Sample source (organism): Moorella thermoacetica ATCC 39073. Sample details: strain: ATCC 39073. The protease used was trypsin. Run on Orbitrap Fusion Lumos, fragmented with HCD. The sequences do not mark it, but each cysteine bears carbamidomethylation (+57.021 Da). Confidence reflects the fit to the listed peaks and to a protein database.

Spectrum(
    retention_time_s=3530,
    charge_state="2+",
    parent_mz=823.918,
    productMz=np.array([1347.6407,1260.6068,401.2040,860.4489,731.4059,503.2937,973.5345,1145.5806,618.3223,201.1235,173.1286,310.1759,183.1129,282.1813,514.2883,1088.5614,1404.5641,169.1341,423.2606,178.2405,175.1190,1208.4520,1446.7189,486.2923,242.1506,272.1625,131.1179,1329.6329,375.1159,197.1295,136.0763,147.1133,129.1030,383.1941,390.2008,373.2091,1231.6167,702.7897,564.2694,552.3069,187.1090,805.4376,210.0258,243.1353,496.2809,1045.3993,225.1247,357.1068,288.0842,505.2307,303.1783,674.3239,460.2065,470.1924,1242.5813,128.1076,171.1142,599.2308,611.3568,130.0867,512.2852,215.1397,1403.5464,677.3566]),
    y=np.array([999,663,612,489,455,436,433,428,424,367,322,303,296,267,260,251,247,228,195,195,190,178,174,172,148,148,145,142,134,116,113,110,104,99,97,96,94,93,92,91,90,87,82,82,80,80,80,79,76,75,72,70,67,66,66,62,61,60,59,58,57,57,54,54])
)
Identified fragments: [(175.1190, "y1 +R"), (303.1783, "y2 +Q"), (503.2937, "y4 +TV"), (618.3223, "y5 +D"), (731.4059, "y6 +I"), (860.4489, "y7 +E"), (973.5345, "y8 +L"), (1088.5614, "y9 +D"), (1145.5806, "y10 +G"), (1260.6068, "y11 +D"), (1347.6407, "y12 +S"), (674.3239, "y12²⁺"), (1446.7189, "y13 +V"), (201.1235, "b2 +VT"), (1329.6329, "y12-H2O"), (183.1129, "b2-H2O"), (282.1813, "b3-H2O"), (173.1286, "a2"), (187.1090, "internal VS"), (215.1397, "internal LE-CO"), (225.1247, "internal LE-H2O"), (243.1353, "internal LE"), (288.0842, "internal DGD"), (375.1159, "internal SDGD")]
Assignment: VTVSDGDLEIDTVQR
Confidence: 0.99
Could also be: none close
Molecular formula: C68H115N19O28; Monoisotopic mass: 1645.8159 Da; Intensity explained: 58%; Bonds covered: 12 of 14; Observed mass: 1645.821 Da; Peptide ends: one end was not made by the enzyme